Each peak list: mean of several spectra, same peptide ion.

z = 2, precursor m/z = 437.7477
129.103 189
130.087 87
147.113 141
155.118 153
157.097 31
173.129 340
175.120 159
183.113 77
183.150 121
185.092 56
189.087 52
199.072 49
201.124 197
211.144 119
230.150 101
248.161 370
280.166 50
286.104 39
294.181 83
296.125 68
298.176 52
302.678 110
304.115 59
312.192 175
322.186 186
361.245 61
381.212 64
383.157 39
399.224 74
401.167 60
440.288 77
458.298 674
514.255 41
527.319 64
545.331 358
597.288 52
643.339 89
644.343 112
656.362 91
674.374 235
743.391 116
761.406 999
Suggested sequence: ISESPLTK
How sure: 99%
Modified residues: none
Molecular formula: C38H67N9O14
Calculated mass: 873.4807 Da
Stretches of unproven order: none
Identified fragments: y1 = 147.11, y2 = 248.16, y3 = 361.25, y4 = 458.30, y5 = 545.33, y6 = 674.37, y7 = 761.41, b2 = 201.12, b5 = 514.26, y1-H2O = 129.10, y1-NH3 = 130.09, y2-H2O = 230.15, y4-H2O = 440.29, y5-H2O = 527.32, y6-H2O = 656.36, y7-H2O = 743.39, b2-H2O = 183.11, a2 = 173.13, int. SP-CO = 157.10, int. PL-CO = 183.15, int. SP = 185.09, int. PL = 211.14, int. SPL-H2O = 280.17, int. SES-H2O = 286.10, int. PLT-H2O = 294.18, int. SPL = 298.18, int. SES = 304.12, int. PLT = 312.19, int. SPLT = 399.22, int. SESP = 401.17

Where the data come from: Species of origin: Escherichia coli. Dissociation method: HCD.